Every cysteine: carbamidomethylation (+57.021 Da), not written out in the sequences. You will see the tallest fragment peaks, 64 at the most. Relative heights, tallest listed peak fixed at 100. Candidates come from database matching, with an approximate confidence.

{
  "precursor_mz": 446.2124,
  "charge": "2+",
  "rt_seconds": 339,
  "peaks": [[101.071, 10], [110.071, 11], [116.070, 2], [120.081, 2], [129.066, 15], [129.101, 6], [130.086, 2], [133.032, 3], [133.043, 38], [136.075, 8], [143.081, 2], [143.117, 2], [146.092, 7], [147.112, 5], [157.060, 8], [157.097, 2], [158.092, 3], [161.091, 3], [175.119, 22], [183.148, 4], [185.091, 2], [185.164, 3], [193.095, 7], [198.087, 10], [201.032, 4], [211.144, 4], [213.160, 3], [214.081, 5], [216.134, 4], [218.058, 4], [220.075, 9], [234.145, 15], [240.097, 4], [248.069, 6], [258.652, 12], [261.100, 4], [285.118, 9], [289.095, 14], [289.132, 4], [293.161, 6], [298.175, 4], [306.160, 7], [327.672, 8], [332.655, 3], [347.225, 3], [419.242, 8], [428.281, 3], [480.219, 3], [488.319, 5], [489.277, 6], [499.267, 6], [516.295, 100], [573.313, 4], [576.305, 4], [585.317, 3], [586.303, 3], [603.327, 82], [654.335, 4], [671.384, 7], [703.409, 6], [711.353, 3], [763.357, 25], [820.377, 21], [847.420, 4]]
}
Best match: AGCSPLMR, 99%
Modifications: only the fixed ones | Share of listed intensity explained: 69% | Backbone bonds with an ion: 7 of 7 | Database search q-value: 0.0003 | Observed mass: 890.410 Da | Order not shown by the fragments: none
Labelled peaks: 175.119 y1, 306.160 y2, 419.242 y3, 516.295 y4, 258.652 y4^2, 603.327 y5, 763.357 y6, 820.377 y7, 129.066 b2, 289.095 b3, 158.092 y1-NH3, 289.132 y2-NH3, 499.267 y4-NH3, 585.317 y5-H2O, 586.303 y5-NH3, 293.161 y5-H2O^2, 101.071 a2, 261.100 a3, 157.097 int(SP-CO), 183.148 int(PL-CO), 185.091 int(SP), 211.144 int(PL), 218.058 int(GC), 220.075 int(CS-CO), 248.069 int(CS), 298.175 int(SPL), 133.043 Imm-C(cam)

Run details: Proteolytic enzyme: trypsin. Measured on Orbitrap Fusion Lumos.